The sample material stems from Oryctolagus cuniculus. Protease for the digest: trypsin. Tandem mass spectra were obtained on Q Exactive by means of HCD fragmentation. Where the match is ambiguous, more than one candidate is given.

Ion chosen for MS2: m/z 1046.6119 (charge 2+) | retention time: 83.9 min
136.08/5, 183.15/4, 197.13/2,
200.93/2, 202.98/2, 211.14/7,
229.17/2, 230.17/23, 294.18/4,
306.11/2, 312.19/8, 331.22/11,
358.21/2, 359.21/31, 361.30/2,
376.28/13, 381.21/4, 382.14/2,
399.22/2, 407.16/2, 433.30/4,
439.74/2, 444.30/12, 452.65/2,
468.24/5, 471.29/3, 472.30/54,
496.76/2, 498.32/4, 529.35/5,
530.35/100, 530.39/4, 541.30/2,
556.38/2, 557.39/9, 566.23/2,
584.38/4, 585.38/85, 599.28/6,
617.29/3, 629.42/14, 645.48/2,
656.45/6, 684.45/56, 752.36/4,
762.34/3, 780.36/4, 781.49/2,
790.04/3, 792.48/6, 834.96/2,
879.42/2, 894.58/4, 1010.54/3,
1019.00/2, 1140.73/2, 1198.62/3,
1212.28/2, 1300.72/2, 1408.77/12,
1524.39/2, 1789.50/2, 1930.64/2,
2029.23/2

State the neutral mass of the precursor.
The neutral mass is 2091.209 Da, from (m/z − 1.00728) × 2.

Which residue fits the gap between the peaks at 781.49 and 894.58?
Peak-to-peak difference 113.09; matches leucine or isoleucine (L/I), residue mass 113.08.

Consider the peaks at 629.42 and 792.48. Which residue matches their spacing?
Observed 163.06, residue mass 163.06, matched to tyrosine (Y).

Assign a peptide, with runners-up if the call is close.
[TMT6plex]-ELLVPLTSSMYVPGK[TMT6plex] (confidence 99%)

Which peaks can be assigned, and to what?
136.08 -> imm. Y, 183.15 -> internal PL-CO, 197.13 -> internal VP, 211.14 -> internal PL, 230.17 -> tag ion, 294.18 -> internal PLT-H2O, 306.11 -> internal SSM, 312.19 -> internal PLT, 331.22 -> a1, 359.21 -> b1, 376.28 -> y1, 382.14 -> internal SMY, 399.22 -> internal PLTS, 407.16 -> internal TSSM, 433.30 -> y2, 444.30 -> a2, 472.30 -> b2, 530.35 -> y3, 557.39 -> a3, 585.38 -> b3, 617.29 -> internal PLTSSM, 629.42 -> y4, 656.45 -> a4, 684.45 -> b4, 781.49 -> b5, 792.48 -> y5, 894.58 -> b6, 1010.54 -> y7, 1408.77 -> y11

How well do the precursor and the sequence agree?
The theoretical value, m/z 1046.6100, yields a relative error of +1.8 ppm.